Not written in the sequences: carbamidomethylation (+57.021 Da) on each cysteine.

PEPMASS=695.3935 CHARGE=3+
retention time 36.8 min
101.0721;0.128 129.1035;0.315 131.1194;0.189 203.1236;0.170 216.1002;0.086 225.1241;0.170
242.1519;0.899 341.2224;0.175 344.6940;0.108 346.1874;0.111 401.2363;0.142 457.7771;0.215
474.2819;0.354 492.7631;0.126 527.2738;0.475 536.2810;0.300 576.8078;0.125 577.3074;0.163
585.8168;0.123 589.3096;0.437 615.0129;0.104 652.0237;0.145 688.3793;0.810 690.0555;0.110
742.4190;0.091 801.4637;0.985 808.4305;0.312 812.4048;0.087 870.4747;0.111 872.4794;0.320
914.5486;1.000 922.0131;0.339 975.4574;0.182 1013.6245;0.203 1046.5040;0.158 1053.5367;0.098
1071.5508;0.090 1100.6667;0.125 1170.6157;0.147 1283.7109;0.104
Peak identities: 101.0721 = immonium Q, 225.1241 = b2-NH3, 242.1519 = b2, 341.2224 = b3, 344.6940 = y6++, 346.1874 = y3, 401.2363 = y7++, 457.7771 = y8++, 474.2819 = y4, 492.7631 = b9++, 527.2738 = b10-H2O++, 536.2810 = b10++, 576.8078 = b11-H2O++, 577.3074 = b11-H2O++ isotope, 585.8168 = b11++, 589.3096 = y5, 615.0129 = y17+++, 688.3793 = y6, 742.4190 = b7, 801.4637 = y7, 808.4305 = y15++, 870.4747 = b8, 872.4794 = y16++, 914.5486 = y8, 922.0131 = y17++, 1013.6245 = y9, 1053.5367 = b10-H2O, 1071.5508 = b10, 1170.6157 = b11, 1283.7109 = b12
Potential peptides:
  IQVKDSAQNSVIIVDKNGR	confident
Molecular formula: C88H154N28O30 | Calculated monoisotopic mass: 2083.1386 Da | Error: +9.6 ppm | Matched intensity: 85% | Protein: Transferrin receptor protein 1 (TFRC, P02786) | Location: 190-208 | Species: Homo sapiens | Precursor neutral mass: 2083.159 Da | Order not fixed by the main ion series: I1-Q2, D5-A7, N17-R19

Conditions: Sample organism: Homo sapiens. The sample: extract: whole proteome; method: triplex SILAC (light/medium/heavy), basic reversed-phase fractionation, Q Exactive; silac mix: light lenalidomide 1 uM, medium lenalidomide 10 uM, heavy DMSO; fraction: 02. Enzyme used for proteolysis: trypsin. Fragmentation type: HCD.